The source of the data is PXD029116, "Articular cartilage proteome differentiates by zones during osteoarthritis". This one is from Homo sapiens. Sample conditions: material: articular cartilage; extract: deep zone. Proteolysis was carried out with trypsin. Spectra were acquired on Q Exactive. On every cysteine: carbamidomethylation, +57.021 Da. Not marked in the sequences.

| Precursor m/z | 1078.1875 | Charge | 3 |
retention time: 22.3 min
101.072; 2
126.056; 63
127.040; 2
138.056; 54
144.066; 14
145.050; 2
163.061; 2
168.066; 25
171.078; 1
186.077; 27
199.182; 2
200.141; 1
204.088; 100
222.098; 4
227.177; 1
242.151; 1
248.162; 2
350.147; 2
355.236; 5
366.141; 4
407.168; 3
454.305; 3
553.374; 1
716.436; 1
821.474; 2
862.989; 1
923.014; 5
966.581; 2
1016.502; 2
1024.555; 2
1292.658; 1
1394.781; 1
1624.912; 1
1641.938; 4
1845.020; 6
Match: LLQVVYLHSNNITK with an N-glycan of about 1591 Da, composition not settled [probable, 90%]
Explained peaks: y2 = 248.162; b2 = 227.177; b3 = 355.236; b4 = 454.305; b5 = 553.374; b6 = 716.436; b8 = 966.581; b12 = 1394.781; a2 = 199.182; HexNAc fragment oxonium = 138.056; HexNAc fragment oxonium = 144.066; HexNAc-2H2O oxonium = 168.066; HexNAc-H2O oxonium = 186.077; HexNAc oxonium = 204.088; HexHexNAc oxonium = 366.141; Y0(2+) = 821.474; Y1(2+) = 923.014; Y2(2+) = 1024.555; Y0 = 1641.938; Y1 = 1845.020; LQ internal = 242.151; immonium Q = 101.072